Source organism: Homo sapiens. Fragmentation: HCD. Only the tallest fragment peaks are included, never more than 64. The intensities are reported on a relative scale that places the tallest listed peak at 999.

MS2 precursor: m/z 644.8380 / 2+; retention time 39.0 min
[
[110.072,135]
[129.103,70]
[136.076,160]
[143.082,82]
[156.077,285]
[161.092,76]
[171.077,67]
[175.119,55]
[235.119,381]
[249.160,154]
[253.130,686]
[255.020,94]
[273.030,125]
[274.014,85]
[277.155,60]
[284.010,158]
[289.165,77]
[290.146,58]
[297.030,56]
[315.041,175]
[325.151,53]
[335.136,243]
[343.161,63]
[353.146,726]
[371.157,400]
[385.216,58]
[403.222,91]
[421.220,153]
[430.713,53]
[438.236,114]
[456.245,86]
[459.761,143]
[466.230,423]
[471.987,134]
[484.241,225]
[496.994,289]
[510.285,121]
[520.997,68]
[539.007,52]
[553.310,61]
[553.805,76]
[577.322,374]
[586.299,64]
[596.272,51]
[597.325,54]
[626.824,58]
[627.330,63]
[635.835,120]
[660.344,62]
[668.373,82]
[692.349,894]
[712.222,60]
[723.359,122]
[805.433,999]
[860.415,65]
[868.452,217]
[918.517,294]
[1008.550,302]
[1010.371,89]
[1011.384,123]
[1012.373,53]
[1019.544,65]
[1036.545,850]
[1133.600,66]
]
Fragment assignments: 156.077 y1 | 253.130 y2 | 421.220 y4 | 577.322 y5 | 692.349 y6 | 805.433 y7 | 403.222 y7(2+) | 918.517 y8 | 459.761 y8(2+) | 510.285 y9(2+) | 553.805 y10(2+) | 371.157 b4 | 484.241 b5 | 597.325 b6 | 868.452 b8 | 1036.545 b10 | 1133.600 b11 | 235.119 y2-18 | 353.146 b4-18 | 466.230 b5-18 | 343.161 a4 | 456.245 a5 | 1008.550 a10 | 635.835 prec-18(2+) | 110.072 immonium H
Best hit: (-17.03)-QASTLIDRPAPH
Probability correct: 0.99
PTMs: cyclisation to pyroglutamate on the N-terminus
Chemical formula: C56H89N17O18
Calculated mass: 1287.6571 Da
Explained intensity: 69%
Cleavages seen: 9 of 11
Protein match: Band 4.1-like protein 2 (EPB41L2, O43491)